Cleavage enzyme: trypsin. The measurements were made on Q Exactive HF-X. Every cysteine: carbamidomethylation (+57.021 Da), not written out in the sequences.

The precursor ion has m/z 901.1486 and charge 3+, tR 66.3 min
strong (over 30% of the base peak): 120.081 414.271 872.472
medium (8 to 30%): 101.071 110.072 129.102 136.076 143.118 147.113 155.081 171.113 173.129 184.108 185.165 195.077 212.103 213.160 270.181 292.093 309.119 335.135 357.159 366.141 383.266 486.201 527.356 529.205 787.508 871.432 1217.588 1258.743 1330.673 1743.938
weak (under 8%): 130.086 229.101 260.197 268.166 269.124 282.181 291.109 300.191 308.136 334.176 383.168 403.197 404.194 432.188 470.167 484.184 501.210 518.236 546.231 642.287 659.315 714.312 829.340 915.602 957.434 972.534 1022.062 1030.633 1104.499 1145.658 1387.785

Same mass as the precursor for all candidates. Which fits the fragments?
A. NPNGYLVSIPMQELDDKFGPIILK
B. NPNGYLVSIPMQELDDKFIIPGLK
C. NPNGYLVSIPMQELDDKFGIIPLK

The peptide is NPNGYLVSIPMQELDDKFIIPGLK (B). Counting the matched b and y ions gives 16 for A, 18 for B and 16 for C.

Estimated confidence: confident
Peak identities: 414.271 is y4; 872.472 is y15²⁺; 120.081 is immonium F; 129.102 is y1-H2O; 136.076 is immonium Y; 212.103 is b2; 1743.938 is y15; 366.141 is b4-NH3; 529.205 is b5-NH3; 357.159 is internal PMQ; 171.113 is internal GL; 527.356 is y5; 147.113 is y1; 309.119 is b3-NH3; 195.077 is b2-NH3; 143.118 is internal GL-CO; 213.160 is internal LV; 486.201 is internal PMQE; 101.071 is immonium Q; 185.165 is internal LV-CO; 155.081 is internal PG; 1258.743 is y11; 335.135 is internal NGY; 787.508 is y7; 184.108 is a2; 1145.658 is y10; 268.166 is internal IPG; 130.086 is y1-NH3; 546.231 is b5; 659.315 is b6; 383.168 is b4; 300.191 is y3-NH3; 518.236 is a5; 972.534 is y17²⁺; 642.287 is b6-NH3; 269.124 is internal PNG; 714.312 is internal PMQELD; 432.188 is internal PNGY; 229.101 is internal PM; 1387.785 is y12; 1022.062 is y18²⁺; 915.602 is y8; 334.176 is internal GYL; 308.136 is b3-H2O; 260.197 is y2; 1030.633 is y9